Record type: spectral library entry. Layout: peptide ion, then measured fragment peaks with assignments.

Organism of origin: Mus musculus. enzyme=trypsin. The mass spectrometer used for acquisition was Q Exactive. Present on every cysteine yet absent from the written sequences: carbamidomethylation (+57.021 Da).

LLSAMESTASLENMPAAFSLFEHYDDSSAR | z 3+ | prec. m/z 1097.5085
104.053 10 imm. M
136.076 4 imm. Y
159.091 6
173.128 5 int(LS-CO)
175.118 6 y1
199.180 20 a2
201.123 6 int(LS)
221.128 4
227.174 16 b2
240.133 6 int(PAA)
249.123 6
254.149 7
261.090 8 int(ME)
290.116 7 int(SAM)
296.196 9 b3-H2O
314.208 7 b3
367.232 8 b4-H2O
374.175 4
375.206 4
403.202 4 int(LSAM)
419.158 4 int(SAME)
420.220 25 y4
440.284 4
442.236 6
535.246 12 y5
575.248 5
650.272 9 y6
714.329 4
788.351 5
813.338 15 y7
823.371 8
847.848 4
860.386 4
907.415 6
950.391 31 y8
973.444 4
1029.938 6
1030.457 7
1079.418 25 y9
1093.959 7 y19(2+)
1145.519 4
1145.881 4
1151.004 6
1183.557 5
1194.526 7
1226.515 17 y10
1246.629 9
1296.190 11
1339.569 9 y11
1408.620 5 y12-H2O
1426.613 16 y12
1463.629 4
1527.714 7
1573.681 11 y13
1644.689 7
1645.727 9
1683.579 5
1812.813 100 y16
1814.789 13
1943.837 16 y17
2056.901 7
2704.439 20
2998.269 7
3009.321 7
Posterior probability: 0.99

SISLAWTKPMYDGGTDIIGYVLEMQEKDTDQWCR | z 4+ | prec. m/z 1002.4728
120.081 12
136.075 13 imm. Y
147.112 6
173.128 87 a2
175.119 11 y1
201.122 44 b2
215.138 15 int(LE-CO)
229.105 9
230.149 12 int(TK)
243.133 31 int(LE)
249.122 6
257.196 35
270.143 25 b3-H2O
272.159 8 int(SLA)
288.157 20 b3
303.100 8
317.172 13
320.161 6 int(GYV)
341.181 9
355.162 8
359.264 7
383.225 13 b4-H2O
416.182 24
444.280 6 a5
454.265 9 b5-H2O
472.273 7 b5
488.307 8
507.188 8 int(PMYD)
515.251 33
644.293 28
649.284 32 y4
743.360 15
837.309 17
865.361 15 y6
869.874 13 y13(2+)
980.378 17 y7
981.396 10
1057.030 7
1086.982 11
1108.469 16 y8
1109.492 7
1117.523 6
1130.070 9
1130.550 11
1237.516 12 y9
1251.104 10
1252.623 11
1307.593 14 y22(2+)
1365.607 16
1496.615 29 y11
1560.744 14
1697.839 9
1837.824 15 y14
1867.947 9
1981.006 11
2000.881 19 y15
2011.002 70
2057.900 100 y16
2170.981 61 y17
2284.070 11 y18
2398.076 15
2502.254 27
3120.356 37 y26
3248.459 28 y27
Posterior probability: 0.99